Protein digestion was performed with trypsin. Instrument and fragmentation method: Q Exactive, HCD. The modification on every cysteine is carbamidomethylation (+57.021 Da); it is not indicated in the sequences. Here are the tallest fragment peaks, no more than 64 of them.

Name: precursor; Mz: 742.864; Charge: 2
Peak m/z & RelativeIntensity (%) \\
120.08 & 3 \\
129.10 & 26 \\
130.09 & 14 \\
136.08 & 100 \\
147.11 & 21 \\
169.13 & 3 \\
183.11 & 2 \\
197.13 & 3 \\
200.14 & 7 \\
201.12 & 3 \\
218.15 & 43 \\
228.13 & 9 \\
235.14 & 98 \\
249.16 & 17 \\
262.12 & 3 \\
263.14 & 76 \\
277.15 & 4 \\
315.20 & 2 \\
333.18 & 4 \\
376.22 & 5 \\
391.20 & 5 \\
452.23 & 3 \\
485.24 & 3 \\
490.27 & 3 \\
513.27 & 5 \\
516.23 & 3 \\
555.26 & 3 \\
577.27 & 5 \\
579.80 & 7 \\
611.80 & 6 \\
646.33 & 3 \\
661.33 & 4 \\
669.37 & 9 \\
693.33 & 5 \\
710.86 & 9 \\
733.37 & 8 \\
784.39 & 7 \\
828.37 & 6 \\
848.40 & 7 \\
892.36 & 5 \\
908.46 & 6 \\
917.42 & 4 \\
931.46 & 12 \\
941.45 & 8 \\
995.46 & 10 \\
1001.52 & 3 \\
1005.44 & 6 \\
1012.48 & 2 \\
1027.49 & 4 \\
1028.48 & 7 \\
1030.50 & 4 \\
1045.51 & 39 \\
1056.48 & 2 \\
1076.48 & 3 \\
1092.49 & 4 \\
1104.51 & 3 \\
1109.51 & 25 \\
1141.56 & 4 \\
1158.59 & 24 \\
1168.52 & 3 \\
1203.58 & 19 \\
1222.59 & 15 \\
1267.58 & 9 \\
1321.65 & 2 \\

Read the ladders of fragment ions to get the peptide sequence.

Given a precursor m/z of 742.864 and a charge of 2+, the neutral mass equals 1483.713 Da.

Series: y; read from: C-terminus; start: water plus a proton (19.018):
y1 147.11: +128.09 = K
y2 218.15: +71.04 = A
y3 333.18: +115.03 = D
y5 577.27: +244.09 = perhaps M(+15.99) + P (order unknown)
y6 733.37: +156.10 = R
y7 848.40: +115.03 = D
y8 995.46: +147.06 = F
y9 1109.51: +114.05 = N
y10 1222.59: +113.08 = L/I
From: last y ion; to: whole peptide (MH+); difference: 262.13 = perhaps V + Y (order unknown)

The b ladder begins at 1.007 (a proton) and is read from the N-terminus:
b2 263.14: +262.13 = perhaps V + Y (order unknown)
b3 376.22: +113.08 = L/I
b4 490.27: +114.05 = N
b? 908.46: +418.19 = a stretch that the mass alone does not identify
b? 1267.58: +359.12 = a stretch that the mass alone does not identify
MH+ less water exceeds the last b ion by 199.13, corresponding to perhaps A + K (order unknown)

Together the steps give [262.13 Da]LNFDR[244.09 Da]DAK, with each open stretch written as its mass. L is written for L/I.

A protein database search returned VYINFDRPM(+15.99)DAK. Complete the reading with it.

262.13: VY, 262.132 by calculation
244.09: PM(+15.99), 244.088 by calculation
Whole peptide: calculated 1483.713 Da, measured 1483.713.

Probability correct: 99%
Assigned peaks: F immonium = 120.08, y1-H2O = 129.10, y1-NH3 = 130.09, Y immonium = 136.08, y1 = 147.11, y2-H2O = 200.14, y2-NH3 = 201.12, y2 = 218.15, int. IN = 228.13, a2 = 235.14, int. YI-CO = 249.16, int. NF = 262.12, b2 = 263.14, int. YI = 277.15, y3 = 333.18, b3 = 376.22, int. YIN = 391.20, b4 = 490.27, y5-CH4SO = 513.27, int. DRPM(+15.99) = 516.23, y9^2 = 555.26, y5 = 577.27, y10-CH4SO^2 = 579.80, y10^2 = 611.80, y11-CH4SO^2 = 661.33, y6-CH4SO = 669.37, y11^2 = 693.33, parent-CH4SO^2 = 710.86, y6 = 733.37, y7-CH4SO = 784.39, y7 = 848.40, b7 = 908.46, y8-CH4SO = 931.46, y8 = 995.46, y9-CH4SO = 1045.51, y9-NH3 = 1092.49, y9 = 1109.51, y10-CH4SO = 1158.59, b10-CH4SO = 1203.58, y10 = 1222.59, b10 = 1267.58, y11-CH4SO = 1321.65